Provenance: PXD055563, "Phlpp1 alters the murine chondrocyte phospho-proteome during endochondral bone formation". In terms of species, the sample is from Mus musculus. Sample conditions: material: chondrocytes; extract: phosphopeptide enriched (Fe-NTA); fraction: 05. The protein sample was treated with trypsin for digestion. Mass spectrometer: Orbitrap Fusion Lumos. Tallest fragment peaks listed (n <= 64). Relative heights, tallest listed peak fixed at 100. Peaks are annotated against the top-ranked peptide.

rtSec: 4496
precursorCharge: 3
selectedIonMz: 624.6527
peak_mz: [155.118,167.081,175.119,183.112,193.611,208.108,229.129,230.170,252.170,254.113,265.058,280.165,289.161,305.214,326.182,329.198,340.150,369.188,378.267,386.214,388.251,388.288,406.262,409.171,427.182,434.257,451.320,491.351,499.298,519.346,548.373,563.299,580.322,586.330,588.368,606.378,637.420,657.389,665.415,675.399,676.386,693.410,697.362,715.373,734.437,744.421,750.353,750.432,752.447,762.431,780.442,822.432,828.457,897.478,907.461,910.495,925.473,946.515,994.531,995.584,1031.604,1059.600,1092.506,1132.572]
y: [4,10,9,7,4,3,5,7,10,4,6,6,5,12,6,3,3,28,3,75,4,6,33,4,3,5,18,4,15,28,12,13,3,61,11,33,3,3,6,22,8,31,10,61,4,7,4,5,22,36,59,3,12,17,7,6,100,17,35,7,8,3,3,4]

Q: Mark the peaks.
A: 175.119 is y1, 193.611 is y4^2, 265.058 is PS[Phospho] internal, 289.161 is y3, 305.214 is intact tag, 369.188 is y4-NH3, 378.267 is a1, 386.214 is y4, 406.262 is b1, 491.351 is a2, 499.298 is y5, 519.346 is b2, 586.330 is y6, 588.368 is b3-H2O, 606.378 is b3, 665.415 is a4, 675.399 is b4-H2O, 693.410 is b4, 697.362 is y7-H2O, 715.373 is y7, 752.447 is a5, 762.431 is b5-H2O, 780.442 is b5, 828.457 is y8, 897.478 is y9-H3PO4, 946.515 is b7-H3PO4, 994.531 is y10-H3PO4, 1059.600 is b8-H3PO4, 1092.506 is y10

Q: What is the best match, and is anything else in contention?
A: [TMTpro]-TISSSPS[Phospho]IESLPGGR - 99%

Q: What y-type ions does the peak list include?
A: y1, y3, y4, y5, y6, y7, y8 and y10.